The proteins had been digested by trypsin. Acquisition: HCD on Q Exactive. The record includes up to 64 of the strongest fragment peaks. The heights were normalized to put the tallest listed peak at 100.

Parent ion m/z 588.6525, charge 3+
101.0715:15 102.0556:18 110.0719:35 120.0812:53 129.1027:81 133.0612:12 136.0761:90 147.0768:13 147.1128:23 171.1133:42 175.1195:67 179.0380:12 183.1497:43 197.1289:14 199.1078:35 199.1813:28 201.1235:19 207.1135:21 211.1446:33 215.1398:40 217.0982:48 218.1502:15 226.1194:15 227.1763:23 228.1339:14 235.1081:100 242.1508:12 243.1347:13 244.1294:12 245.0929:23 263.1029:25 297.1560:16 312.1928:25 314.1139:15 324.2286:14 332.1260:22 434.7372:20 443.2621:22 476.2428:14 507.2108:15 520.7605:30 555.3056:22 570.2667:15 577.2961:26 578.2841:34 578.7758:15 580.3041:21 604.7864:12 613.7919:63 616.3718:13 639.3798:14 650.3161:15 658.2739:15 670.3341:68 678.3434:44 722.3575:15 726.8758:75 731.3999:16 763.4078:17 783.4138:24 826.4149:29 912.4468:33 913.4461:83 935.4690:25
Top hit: TPILIADGDHDEAIKR
ID confidence: 99%
Molecular formula: C76H126N22O26; Theoretical neutral mass: 1762.9214 Da; Cleavages seen: 9 of 15; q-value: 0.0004; Precursor neutral mass: 1762.936 Da
Matched peaks:
726.8758	y13^2
670.3341	y12^2
175.1195	y1
613.7919	y11^2
171.1133	a2
199.1078	b2
110.0719	imm. H
520.7605	y9^2
312.1928	b3
783.4138	y14^2
434.7372	y7^2
102.0556	imm. E
731.3999	y6
722.3575	b14-H2O^2
324.2286	internal-PIL
616.3718	y5
604.7864	y11-H2O^2